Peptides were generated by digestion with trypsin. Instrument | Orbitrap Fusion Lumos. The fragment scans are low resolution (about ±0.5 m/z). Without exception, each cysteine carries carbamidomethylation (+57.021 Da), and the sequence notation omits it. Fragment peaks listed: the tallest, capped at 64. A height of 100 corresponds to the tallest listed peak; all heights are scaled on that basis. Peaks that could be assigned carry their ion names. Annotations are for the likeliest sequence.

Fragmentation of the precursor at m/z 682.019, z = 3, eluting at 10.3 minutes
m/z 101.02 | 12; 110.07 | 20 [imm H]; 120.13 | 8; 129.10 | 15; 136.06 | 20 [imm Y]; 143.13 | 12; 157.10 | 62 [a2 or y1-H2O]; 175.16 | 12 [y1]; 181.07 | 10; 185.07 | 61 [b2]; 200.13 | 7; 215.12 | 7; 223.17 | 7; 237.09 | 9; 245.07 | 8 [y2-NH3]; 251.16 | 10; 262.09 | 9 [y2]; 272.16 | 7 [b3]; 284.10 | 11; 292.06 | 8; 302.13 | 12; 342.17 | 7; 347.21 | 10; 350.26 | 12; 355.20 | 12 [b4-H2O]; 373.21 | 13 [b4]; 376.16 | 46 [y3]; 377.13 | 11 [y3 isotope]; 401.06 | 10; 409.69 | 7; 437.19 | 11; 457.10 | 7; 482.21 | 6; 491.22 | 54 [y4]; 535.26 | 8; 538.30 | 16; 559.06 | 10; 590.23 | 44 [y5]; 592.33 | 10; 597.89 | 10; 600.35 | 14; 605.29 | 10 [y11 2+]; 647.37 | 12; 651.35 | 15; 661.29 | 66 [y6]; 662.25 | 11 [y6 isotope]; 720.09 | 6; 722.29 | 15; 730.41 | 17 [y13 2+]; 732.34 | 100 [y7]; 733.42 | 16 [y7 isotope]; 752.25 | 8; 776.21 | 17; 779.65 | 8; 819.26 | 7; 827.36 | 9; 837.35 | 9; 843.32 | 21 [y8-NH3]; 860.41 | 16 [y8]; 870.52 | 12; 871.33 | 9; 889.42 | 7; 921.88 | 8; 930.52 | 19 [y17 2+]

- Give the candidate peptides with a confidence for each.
  LASTLVHLGEYQAAVDNSR
Match confidence: 0.99

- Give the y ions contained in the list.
  y1, y2, y3, y4, y5, y6, y7, y8, y11, y13 and y17.